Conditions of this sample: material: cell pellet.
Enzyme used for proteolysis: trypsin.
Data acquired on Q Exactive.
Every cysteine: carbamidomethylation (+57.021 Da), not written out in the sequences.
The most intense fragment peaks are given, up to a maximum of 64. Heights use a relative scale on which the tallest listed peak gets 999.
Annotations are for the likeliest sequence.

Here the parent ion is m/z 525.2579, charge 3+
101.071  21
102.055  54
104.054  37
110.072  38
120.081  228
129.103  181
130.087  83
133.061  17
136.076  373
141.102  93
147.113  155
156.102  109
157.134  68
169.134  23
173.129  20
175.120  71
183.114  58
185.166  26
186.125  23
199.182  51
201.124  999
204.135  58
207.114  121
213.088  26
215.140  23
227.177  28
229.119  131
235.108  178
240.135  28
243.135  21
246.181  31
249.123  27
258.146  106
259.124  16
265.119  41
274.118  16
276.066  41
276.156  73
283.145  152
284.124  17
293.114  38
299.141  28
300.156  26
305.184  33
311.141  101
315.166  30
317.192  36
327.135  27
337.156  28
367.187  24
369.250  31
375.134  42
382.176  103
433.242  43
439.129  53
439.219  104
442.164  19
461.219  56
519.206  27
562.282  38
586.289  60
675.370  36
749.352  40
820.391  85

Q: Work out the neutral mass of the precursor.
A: 1572.752 Da, i.e. (m/z − 1.00728) × 3.

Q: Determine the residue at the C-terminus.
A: Lysine (K)

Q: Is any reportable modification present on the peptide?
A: No, there is none to report.

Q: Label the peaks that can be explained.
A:
- 147.113: y1 +K
- 204.135: y2 +G
- 433.242: y4 +TQ
- 562.282: y5 +E
- 675.370: y6 +I
- 375.134: b3 +VCD
- 129.103: y1-H2O
- 130.087: y1-NH3
- 186.125: y2-H2O
- 315.166: y3-NH3
- 101.071: Q immonium
- 102.055: E immonium
- 136.076: Y immonium

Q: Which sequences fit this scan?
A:
- VCDYYVVIETQGK - 0.99
Likely co-fragmented peptide: DIAYFYEK, charge 2, m/z 524.76; its peaks: b2 229.119, y2 276.156, b3 300.156, y3 439.219, y4 586.289, y5 749.352, y6 820.391